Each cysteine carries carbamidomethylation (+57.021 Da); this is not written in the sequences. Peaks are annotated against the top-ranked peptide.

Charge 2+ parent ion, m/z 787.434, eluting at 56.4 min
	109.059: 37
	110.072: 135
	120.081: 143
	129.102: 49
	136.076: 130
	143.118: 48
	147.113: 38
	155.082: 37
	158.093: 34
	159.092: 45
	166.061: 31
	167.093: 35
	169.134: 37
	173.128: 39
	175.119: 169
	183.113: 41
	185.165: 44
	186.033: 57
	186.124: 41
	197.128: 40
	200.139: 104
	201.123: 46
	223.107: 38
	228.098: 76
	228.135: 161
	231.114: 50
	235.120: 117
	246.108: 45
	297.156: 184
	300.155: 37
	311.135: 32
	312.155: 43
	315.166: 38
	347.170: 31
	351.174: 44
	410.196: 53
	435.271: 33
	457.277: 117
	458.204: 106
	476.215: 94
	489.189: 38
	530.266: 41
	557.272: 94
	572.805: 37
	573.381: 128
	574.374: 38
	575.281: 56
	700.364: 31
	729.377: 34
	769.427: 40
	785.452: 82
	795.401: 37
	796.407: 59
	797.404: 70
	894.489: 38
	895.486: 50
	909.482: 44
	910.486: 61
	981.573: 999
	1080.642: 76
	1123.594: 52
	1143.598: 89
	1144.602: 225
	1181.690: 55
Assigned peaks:
ion	m/z
immonium F	120.08
y1-NH3	158.09
int. VP-CO	169.13
int. TV-CO	173.13
y1	175.12
int. TV-H2O	183.11
int. VP	197.13
int. TV	201.12
b3-H2O	228.10
b3	246.11
int. VPD	312.16
y4-NH3	457.28
b5-H2O	476.22
b6-H2O	575.28
y7	785.45
y9	981.57
y10	1080.64
y11	1181.69
Proposed sequence: SGTFTVPVPDVVTVR
Assignment confidence: 0.99
Molecular formula: C71H116N18O22 | Monoisotopic mass: 1572.8512 Da | Intensity explained: 43% | Cleavages seen: 6 of 14 | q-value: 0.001

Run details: Sample species: Streptomyces peucetius subsp. caesius. Digestion of the proteins employed trypsin. Acquisition: HCD on Q Exactive HF.